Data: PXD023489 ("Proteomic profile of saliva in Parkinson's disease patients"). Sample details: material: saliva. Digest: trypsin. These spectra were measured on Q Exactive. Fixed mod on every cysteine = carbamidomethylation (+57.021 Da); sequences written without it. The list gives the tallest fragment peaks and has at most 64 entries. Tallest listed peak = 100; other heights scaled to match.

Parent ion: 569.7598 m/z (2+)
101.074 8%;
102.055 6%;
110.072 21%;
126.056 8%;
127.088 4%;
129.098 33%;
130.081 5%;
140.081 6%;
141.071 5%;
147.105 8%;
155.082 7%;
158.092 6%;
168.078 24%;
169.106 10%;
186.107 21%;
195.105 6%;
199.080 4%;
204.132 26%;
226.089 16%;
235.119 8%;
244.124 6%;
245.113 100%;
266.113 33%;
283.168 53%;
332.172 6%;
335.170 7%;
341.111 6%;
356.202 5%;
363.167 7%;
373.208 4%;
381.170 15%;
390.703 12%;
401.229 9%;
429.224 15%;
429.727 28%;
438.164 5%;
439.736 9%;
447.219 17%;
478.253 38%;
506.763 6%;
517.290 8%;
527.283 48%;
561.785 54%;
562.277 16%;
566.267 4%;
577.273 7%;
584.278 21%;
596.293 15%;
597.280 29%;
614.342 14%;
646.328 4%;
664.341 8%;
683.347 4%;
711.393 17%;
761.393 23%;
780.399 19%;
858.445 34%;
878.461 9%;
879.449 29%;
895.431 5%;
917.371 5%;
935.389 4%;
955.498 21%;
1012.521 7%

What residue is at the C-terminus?
K, that is, lysine.

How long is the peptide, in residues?
11 residues.

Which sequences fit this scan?
#1 ENDPVHGADGK (prob. 0.99)

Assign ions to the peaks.
204.132 = y2, 447.219 = y5, 584.278 = y6, 683.347 = y7, 780.399 = y8, 390.703 = y8 2+, 895.431 = y9, 935.389 = b9, 566.267 = y6-H2O, 341.111 = b3-H2O, 438.164 = b4-H2O, 917.371 = b9-H2O, 102.055 = a1, 110.072 = imm H

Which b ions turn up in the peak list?
b9.

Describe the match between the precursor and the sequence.
0.0 ppm, based on a calculated m/z of 569.7598.

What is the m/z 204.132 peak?
The peak at m/z 204.132 is y2: the last 2 residues (GK), charge 1+.